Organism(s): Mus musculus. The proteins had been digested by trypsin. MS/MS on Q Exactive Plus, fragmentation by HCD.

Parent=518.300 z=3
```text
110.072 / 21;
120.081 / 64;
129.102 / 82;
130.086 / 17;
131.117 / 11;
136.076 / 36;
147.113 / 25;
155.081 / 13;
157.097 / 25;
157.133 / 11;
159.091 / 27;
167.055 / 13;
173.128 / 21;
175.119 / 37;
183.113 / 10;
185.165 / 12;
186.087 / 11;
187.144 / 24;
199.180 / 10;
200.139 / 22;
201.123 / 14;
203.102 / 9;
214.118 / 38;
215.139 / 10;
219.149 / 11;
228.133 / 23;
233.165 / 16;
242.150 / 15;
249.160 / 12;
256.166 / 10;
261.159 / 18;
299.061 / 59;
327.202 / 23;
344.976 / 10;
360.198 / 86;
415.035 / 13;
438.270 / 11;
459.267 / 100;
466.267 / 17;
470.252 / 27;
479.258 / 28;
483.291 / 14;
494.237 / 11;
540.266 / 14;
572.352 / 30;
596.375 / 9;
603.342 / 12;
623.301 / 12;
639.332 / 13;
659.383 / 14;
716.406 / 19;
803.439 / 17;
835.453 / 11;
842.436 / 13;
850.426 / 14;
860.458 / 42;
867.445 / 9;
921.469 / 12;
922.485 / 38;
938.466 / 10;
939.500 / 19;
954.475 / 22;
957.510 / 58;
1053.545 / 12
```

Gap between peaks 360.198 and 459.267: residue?
Spacing 99.069 -> valine (V), residue mass 99.068.

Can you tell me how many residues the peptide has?
Residue count: 16.

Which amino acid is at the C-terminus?
Residue: arginine (R).

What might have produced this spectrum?
GVVNILPGSGSLVGQR
Assignment confidence: very strong

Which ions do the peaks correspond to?
175.119 -> y1 +R, 360.198 -> y3 +GQ, 459.267 -> y4 +V, 572.352 -> y5 +L, 659.383 -> y6 +S, 716.406 -> y7 +G, 803.439 -> y8 +S, 860.458 -> y9 +G, 957.510 -> y10 +P, 479.258 -> y10++, 157.097 -> b2 +GV, 256.166 -> b3 +V, 483.291 -> b5 +NI, 596.375 -> b6 +L, 939.500 -> y10-H2O, 470.252 -> y10-H2O++, 466.267 -> b5-NH3, 129.102 -> a2, 155.081 -> internal PG, 173.128 -> internal SL-CO, 183.113 -> internal SL-H2O, 186.087 -> internal GQ, 200.139 -> internal NI-CO, 201.123 -> internal SL, 214.118 -> internal VN, 228.133 -> internal NI, 327.202 -> internal VNI, 438.270 -> internal NILP

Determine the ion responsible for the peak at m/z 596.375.
The m/z 596.375 peak is b6, meaning the first 6 residues (GVVNIL), charge 1+.

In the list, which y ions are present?
y1, y3, y4, y5, y6, y7, y8, y9 and y10.